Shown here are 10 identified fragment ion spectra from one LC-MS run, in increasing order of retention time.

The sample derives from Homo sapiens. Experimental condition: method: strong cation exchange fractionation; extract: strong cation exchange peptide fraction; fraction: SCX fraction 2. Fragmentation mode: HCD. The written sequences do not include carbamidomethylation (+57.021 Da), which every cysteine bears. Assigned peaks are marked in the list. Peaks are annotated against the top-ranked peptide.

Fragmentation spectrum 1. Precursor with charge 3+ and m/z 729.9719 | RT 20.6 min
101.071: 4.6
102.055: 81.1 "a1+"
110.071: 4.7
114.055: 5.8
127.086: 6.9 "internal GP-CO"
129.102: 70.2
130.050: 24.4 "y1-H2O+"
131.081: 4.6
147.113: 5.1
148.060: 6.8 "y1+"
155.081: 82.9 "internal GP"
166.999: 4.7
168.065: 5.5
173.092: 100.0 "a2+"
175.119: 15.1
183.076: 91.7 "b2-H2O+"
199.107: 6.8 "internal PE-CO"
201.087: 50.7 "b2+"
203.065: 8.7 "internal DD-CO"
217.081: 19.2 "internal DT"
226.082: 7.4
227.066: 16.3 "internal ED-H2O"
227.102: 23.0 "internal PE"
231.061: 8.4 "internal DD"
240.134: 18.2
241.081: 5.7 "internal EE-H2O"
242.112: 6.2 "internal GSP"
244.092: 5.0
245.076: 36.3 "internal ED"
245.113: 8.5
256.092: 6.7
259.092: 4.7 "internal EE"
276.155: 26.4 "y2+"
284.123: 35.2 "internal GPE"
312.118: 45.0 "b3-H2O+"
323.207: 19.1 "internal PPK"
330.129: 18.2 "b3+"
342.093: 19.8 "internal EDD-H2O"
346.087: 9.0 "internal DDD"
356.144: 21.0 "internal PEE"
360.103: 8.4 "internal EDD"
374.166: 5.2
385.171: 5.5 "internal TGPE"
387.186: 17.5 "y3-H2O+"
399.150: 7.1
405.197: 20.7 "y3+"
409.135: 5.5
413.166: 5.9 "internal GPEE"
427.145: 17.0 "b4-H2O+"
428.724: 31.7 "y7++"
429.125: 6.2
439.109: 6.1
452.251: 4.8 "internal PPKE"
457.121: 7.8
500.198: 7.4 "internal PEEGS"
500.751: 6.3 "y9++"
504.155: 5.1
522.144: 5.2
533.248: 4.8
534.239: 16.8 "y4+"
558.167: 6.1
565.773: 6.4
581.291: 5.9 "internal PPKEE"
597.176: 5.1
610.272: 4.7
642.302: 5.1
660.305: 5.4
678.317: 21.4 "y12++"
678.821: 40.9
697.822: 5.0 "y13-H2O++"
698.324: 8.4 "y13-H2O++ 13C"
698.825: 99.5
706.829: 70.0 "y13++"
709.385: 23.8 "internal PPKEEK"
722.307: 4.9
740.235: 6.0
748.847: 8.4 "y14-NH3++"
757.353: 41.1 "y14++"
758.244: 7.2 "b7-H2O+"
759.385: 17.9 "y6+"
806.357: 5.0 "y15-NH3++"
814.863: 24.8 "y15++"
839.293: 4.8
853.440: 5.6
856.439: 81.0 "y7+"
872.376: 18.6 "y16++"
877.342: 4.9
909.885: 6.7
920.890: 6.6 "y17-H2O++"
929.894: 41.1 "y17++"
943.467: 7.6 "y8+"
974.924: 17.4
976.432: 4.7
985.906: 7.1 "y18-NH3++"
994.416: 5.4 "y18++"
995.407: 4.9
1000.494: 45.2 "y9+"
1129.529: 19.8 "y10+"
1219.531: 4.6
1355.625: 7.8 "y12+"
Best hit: EAEDDDTGPEEGSPPKEEKE - secure
Theoretical neutral mass: 2186.8975 Da

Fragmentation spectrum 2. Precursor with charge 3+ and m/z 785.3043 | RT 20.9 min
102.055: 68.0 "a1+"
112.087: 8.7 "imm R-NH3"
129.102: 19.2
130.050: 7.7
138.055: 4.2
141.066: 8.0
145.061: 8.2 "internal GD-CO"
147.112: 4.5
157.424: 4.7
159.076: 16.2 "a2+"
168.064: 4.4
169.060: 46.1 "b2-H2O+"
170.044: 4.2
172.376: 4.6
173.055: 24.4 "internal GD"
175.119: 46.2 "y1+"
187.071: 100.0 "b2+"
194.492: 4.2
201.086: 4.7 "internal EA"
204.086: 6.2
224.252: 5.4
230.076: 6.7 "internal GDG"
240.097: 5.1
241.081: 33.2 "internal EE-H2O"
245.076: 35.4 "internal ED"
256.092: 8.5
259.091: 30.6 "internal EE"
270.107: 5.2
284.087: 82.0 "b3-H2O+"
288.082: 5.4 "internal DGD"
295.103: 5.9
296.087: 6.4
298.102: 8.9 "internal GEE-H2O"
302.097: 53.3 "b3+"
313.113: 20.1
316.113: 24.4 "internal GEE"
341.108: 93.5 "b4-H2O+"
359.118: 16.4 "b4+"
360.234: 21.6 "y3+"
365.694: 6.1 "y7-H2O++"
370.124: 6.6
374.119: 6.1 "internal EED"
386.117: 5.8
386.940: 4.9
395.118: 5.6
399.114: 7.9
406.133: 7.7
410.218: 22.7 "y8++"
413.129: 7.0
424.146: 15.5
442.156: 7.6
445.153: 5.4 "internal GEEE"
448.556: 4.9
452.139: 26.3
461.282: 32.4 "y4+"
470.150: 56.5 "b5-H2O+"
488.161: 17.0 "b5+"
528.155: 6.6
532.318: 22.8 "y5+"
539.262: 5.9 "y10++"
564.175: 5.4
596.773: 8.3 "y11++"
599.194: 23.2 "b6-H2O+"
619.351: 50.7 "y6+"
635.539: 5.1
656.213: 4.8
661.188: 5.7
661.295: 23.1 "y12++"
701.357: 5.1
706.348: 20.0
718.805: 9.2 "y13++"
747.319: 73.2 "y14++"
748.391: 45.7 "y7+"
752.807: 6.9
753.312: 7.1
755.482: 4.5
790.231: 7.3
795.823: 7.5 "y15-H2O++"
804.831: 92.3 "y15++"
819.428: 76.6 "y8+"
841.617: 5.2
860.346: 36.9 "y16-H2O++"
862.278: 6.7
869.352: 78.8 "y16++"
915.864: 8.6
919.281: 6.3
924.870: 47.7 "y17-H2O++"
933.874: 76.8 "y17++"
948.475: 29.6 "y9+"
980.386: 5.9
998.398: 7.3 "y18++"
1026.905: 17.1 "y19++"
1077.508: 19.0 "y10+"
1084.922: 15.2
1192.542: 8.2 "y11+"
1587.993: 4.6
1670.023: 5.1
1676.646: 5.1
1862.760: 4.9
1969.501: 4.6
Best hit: EGDGEEEDGDEDEEAESATGKR - secure
Theoretical neutral mass: 2352.8949 Da

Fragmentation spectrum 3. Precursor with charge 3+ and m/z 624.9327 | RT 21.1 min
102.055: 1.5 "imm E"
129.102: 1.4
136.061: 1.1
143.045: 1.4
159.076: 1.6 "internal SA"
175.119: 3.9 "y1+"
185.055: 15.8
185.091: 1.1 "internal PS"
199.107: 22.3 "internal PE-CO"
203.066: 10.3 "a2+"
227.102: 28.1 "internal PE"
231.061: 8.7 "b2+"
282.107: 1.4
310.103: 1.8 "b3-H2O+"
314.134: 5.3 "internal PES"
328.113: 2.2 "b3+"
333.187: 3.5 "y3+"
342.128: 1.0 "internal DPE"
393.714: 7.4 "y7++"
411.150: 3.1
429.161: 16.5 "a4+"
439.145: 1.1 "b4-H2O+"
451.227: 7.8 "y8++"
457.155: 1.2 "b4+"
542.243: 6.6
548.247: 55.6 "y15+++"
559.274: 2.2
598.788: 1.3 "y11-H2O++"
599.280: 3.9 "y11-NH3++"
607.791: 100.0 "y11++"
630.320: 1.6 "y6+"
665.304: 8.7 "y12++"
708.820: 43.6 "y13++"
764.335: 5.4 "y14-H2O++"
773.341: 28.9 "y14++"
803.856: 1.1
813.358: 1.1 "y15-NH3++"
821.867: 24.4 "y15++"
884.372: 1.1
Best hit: DDPESDPSEDRAPESAR - secure
Theoretical neutral mass: 1871.7769 Da

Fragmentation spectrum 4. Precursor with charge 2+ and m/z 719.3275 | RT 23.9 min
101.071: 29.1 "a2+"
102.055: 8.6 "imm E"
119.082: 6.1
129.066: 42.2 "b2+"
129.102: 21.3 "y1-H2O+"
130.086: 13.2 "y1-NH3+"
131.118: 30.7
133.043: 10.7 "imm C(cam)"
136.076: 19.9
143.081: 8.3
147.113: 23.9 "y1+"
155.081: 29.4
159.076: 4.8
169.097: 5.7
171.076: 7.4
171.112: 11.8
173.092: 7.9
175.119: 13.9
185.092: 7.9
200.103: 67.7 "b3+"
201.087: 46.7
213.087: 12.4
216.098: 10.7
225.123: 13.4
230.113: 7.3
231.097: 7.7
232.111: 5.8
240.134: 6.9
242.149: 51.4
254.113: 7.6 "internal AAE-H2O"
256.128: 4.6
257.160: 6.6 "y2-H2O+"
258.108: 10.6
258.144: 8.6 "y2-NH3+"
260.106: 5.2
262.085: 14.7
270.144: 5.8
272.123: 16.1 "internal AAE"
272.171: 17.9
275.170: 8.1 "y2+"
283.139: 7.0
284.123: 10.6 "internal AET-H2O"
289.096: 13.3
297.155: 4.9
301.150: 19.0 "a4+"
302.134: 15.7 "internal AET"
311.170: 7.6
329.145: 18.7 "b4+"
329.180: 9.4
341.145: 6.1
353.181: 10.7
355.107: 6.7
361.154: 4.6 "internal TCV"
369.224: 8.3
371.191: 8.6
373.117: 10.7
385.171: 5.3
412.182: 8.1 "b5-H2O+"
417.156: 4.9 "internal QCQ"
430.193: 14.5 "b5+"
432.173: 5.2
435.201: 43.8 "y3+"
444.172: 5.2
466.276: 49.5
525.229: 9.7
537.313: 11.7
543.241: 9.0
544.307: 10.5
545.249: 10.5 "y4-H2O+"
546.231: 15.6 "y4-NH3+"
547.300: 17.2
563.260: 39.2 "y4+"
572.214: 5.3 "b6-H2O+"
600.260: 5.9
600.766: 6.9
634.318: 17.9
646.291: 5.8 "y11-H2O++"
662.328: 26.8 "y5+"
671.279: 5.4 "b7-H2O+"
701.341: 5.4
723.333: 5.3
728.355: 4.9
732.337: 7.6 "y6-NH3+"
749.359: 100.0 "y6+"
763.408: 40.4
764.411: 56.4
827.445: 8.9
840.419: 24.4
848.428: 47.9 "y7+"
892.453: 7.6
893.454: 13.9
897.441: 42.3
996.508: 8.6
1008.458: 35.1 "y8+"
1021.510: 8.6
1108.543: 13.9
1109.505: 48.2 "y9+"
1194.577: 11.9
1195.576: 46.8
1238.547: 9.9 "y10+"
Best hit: GAAETCVSVQCQK - secure
Theoretical neutral mass: 1436.6388 Da

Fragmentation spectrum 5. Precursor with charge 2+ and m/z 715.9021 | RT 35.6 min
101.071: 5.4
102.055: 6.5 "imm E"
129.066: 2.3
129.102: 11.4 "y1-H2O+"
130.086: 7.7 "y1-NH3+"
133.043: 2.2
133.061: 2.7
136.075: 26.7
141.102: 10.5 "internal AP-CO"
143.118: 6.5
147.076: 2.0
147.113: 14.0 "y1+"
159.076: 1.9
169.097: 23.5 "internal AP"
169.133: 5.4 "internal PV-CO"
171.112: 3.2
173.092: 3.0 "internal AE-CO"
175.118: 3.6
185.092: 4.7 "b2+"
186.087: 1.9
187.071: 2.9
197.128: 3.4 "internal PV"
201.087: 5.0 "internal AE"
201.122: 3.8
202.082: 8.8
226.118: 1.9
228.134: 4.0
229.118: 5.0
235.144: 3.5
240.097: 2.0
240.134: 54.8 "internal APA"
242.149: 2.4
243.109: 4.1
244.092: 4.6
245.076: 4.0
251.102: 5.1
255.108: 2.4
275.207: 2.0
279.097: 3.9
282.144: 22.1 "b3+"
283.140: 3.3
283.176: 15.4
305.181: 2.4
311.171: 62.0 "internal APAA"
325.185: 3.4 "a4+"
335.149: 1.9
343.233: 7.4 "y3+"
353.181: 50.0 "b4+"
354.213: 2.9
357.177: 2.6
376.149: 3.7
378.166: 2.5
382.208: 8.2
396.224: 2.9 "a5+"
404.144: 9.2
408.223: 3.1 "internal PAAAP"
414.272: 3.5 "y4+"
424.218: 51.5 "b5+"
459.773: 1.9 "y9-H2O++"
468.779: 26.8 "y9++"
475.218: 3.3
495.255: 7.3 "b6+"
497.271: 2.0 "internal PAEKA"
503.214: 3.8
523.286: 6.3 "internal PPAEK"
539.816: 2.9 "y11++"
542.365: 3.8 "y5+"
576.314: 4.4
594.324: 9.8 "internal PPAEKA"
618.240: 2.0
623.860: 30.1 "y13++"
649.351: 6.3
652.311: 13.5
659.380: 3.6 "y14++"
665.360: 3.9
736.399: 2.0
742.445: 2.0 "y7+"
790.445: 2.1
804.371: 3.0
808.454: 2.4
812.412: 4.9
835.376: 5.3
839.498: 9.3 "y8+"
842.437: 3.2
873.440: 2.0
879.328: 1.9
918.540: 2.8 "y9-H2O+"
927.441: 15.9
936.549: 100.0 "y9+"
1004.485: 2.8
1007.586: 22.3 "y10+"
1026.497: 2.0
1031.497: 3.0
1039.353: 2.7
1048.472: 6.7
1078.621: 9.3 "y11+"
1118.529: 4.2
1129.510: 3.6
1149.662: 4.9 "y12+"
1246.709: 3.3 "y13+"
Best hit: [Acetyl]-AAPAAAPPAEKAPVK - secure
Theoretical neutral mass: 1429.7929 Da

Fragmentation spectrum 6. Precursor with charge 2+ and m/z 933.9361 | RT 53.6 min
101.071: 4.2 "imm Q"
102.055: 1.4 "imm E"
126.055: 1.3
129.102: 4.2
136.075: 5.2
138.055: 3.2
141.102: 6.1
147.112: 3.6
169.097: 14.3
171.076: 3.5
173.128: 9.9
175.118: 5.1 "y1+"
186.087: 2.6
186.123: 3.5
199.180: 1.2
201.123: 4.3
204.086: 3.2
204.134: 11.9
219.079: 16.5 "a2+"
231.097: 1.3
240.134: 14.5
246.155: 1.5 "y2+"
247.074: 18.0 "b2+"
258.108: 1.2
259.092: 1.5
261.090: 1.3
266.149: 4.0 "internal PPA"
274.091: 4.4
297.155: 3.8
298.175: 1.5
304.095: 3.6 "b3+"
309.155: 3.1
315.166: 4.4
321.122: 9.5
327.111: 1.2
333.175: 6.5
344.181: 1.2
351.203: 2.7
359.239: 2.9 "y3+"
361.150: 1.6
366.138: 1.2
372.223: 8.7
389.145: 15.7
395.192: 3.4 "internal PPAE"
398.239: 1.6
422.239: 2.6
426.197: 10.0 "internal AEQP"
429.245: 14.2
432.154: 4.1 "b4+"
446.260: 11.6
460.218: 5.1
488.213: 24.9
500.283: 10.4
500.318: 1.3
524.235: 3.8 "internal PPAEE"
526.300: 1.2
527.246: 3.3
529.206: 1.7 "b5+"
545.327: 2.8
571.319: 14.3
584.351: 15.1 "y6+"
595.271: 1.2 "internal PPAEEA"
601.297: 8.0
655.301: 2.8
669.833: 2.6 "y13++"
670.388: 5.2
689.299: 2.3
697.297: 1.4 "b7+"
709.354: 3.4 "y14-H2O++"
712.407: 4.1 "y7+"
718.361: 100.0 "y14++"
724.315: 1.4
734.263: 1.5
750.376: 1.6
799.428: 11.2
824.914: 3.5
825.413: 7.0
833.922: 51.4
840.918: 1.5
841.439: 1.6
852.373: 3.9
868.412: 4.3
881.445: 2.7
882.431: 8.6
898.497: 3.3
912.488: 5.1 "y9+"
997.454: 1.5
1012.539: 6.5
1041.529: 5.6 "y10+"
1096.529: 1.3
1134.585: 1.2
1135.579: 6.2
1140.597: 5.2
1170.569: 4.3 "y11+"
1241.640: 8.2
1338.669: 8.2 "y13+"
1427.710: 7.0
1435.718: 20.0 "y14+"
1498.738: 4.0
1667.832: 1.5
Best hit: DMGQPPAEEAEQPGALAR - secure
Theoretical neutral mass: 1865.8578 Da

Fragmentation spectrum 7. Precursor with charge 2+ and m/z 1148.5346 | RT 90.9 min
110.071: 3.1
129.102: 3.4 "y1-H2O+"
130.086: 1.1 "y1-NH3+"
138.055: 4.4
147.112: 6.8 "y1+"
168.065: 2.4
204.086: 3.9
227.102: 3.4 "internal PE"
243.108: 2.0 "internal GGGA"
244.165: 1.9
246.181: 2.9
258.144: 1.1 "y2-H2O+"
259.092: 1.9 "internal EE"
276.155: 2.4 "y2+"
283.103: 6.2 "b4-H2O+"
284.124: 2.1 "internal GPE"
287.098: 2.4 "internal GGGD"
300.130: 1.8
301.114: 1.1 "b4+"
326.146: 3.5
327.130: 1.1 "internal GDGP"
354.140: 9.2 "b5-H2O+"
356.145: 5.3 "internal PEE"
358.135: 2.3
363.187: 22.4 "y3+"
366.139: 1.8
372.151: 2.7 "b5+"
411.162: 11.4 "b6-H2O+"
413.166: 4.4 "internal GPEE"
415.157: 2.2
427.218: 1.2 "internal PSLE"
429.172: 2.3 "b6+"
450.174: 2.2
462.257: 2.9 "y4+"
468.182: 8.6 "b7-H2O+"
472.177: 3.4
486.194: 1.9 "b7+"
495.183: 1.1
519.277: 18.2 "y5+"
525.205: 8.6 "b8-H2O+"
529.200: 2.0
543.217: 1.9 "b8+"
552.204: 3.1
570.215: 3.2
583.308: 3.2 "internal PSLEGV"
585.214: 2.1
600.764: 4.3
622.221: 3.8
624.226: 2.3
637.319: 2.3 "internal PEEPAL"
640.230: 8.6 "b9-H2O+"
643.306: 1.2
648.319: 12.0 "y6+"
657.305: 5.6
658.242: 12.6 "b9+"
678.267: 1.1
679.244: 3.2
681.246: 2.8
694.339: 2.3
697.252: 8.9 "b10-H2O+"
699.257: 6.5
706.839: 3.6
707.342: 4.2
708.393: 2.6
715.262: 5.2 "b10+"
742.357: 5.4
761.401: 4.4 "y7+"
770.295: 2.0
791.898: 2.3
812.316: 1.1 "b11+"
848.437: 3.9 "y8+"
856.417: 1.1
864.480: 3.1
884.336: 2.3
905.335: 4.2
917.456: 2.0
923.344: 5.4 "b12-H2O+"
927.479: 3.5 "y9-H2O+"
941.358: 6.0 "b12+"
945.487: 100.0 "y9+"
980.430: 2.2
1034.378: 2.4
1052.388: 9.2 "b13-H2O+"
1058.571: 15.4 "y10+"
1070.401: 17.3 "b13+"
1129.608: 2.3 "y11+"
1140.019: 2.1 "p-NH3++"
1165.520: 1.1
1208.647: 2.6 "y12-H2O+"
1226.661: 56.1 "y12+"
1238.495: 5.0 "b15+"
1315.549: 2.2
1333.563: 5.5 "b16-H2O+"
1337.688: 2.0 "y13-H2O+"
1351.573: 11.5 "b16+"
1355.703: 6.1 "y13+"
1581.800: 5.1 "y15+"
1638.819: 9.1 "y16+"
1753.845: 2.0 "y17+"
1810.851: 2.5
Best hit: EGGGAGGGDGPEEPALPSLEGVSEK - secure
Theoretical neutral mass: 2295.0503 Da

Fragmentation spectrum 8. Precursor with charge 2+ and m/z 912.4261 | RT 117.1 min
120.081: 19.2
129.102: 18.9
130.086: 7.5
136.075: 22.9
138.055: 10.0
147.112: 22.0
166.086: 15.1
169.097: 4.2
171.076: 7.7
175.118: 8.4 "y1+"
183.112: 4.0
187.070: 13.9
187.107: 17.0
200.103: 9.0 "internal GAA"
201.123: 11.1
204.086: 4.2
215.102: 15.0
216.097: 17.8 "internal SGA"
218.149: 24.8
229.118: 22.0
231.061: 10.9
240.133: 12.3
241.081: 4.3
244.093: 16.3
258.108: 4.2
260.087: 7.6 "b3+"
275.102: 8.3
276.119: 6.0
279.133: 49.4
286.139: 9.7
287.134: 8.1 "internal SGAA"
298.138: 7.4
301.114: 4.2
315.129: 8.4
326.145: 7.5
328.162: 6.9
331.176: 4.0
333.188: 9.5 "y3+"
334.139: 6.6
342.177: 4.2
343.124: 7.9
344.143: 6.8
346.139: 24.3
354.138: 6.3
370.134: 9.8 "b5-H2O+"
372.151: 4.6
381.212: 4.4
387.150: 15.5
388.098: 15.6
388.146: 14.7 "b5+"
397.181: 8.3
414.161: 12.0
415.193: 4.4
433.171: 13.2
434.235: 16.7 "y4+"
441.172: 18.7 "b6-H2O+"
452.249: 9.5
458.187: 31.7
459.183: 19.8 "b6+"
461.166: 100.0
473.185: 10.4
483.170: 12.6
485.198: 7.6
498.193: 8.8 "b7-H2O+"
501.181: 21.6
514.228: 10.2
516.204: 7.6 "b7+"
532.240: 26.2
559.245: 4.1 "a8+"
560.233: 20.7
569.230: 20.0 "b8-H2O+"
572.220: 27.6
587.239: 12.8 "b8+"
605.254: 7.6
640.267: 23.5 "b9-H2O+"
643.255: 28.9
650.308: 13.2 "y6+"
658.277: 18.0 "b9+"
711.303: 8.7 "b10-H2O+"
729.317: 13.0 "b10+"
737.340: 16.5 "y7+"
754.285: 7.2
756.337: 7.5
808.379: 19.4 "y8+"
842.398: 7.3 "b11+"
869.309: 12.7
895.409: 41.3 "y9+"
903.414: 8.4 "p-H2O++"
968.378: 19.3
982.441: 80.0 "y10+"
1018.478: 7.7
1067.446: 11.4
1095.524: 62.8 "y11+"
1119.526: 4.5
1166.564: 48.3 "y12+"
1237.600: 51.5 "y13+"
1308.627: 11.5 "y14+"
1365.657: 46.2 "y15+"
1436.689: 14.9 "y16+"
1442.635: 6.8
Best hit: GDSGAAGAAALSSASSETGTR - secure
Theoretical neutral mass: 1822.8293 Da

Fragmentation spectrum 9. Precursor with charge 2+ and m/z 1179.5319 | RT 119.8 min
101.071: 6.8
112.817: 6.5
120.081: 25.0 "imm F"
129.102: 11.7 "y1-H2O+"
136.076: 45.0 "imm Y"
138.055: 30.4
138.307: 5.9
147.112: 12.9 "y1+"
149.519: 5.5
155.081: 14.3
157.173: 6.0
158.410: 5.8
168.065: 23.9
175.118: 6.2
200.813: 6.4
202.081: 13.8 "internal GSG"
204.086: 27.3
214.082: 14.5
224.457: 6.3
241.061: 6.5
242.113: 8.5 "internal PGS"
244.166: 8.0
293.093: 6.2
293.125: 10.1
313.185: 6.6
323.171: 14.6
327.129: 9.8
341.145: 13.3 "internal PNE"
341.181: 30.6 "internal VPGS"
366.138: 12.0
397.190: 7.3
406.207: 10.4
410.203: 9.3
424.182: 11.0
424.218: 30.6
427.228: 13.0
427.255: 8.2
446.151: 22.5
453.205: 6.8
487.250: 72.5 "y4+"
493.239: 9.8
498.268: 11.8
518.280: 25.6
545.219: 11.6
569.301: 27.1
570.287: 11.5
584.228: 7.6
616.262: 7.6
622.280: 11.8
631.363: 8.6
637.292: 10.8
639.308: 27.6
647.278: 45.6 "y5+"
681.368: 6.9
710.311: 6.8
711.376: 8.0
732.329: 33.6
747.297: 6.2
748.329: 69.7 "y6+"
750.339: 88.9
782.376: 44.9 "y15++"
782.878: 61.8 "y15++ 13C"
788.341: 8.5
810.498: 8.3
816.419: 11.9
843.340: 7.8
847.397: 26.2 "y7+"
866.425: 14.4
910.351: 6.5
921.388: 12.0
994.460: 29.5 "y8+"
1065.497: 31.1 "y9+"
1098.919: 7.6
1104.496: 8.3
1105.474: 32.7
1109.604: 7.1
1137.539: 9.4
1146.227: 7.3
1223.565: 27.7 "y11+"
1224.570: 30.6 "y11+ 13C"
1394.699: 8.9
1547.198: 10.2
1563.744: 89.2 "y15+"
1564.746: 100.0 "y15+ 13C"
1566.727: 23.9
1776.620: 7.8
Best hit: [Acetyl]-SDSGSGYVPGSVSAAFVTCPNEK - probable
Theoretical neutral mass: 2357.0482 Da

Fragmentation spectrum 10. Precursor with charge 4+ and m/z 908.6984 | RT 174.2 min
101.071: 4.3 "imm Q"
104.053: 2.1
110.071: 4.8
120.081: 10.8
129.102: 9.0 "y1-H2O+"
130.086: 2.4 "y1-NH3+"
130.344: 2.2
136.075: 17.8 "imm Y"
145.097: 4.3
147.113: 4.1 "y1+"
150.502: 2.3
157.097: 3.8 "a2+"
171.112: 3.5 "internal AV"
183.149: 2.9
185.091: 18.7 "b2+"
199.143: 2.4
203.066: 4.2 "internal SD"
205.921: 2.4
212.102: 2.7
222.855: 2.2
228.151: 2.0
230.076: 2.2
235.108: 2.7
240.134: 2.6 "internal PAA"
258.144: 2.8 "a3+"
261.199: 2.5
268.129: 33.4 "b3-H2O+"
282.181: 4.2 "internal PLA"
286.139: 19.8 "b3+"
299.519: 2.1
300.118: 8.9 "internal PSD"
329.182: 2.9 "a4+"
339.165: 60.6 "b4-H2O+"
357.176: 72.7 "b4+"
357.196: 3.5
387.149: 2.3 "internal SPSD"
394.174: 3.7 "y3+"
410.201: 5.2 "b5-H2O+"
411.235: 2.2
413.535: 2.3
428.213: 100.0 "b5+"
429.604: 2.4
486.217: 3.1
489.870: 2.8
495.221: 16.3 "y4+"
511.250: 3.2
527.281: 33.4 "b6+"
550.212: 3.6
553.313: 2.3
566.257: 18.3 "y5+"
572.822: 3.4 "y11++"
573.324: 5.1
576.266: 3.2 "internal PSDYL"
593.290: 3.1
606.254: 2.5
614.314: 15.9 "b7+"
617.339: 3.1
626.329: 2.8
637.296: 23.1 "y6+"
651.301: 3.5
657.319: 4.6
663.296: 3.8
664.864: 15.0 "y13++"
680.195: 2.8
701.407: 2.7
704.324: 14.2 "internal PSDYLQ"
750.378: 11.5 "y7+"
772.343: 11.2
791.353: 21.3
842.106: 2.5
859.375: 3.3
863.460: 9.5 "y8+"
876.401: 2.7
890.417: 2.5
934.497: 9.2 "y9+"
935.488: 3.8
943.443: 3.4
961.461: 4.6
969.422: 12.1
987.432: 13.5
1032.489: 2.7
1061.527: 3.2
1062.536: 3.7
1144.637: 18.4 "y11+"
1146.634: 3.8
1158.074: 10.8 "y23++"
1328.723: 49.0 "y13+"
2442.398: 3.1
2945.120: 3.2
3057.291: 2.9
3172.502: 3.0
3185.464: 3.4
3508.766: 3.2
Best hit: [Acetyl]-AATAAVSPSDYLQPAASTTQDSQPSPLALLAATCSK - probable
Theoretical neutral mass: 3630.7723 Da